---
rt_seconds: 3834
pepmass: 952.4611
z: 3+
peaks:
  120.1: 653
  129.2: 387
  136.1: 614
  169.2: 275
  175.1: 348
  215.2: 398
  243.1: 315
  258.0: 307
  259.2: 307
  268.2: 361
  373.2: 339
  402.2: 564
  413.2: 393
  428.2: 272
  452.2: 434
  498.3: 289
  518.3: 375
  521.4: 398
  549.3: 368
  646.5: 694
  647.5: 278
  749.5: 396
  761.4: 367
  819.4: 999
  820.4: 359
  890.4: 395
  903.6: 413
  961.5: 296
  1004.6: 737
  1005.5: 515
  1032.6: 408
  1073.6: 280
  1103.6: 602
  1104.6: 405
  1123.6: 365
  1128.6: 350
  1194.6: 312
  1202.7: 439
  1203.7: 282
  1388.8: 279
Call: PSTSMSADGPFNLYNAVVTAADKASANR, probability 90%
Modified residues: none; Chemical formula: C121H191N35O43S; Calculated monoisotopic mass: 2854.3556 Da; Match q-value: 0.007; From protein: L-asparaginase 2 (ansB, P00805); Residues: 139-166; Organism: Escherichia coli; Order taken from the database: P1-S4, M5-A16, A24-N27
Assigned peaks: {"y10": 1004.6, "y6": 646.5, "imm F": 120.1, "imm Y": 136.1, "y11": 1103.6, "y10 13C": 1005.5, "y12": 1202.7, "y9²⁺": 452.2, "y9": 903.6, "y11 13C": 1104.6, "y5": 518.3, "y7": 761.4, "b3-H2O": 268.2, "y1": 175.1, "b4": 373.2, "y12 13C": 1203.7, "y6 13C": 647.5}

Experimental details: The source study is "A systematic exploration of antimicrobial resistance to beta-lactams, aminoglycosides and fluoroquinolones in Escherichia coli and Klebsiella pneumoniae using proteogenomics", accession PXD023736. Sample species: Escherichia coli. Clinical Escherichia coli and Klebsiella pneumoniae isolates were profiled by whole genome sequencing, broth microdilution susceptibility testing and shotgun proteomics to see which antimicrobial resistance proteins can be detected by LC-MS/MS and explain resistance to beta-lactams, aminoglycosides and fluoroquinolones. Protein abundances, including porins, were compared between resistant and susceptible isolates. Recorded for this sample: material: cell pellet; medium: Mueller-Hinton II broth; time: overnight culture. The proteins underwent trypsin digestion. How were the spectra acquired? On Orbitrap Fusion Lumos, using HCD. Fragment tolerance: 0.5 m/z.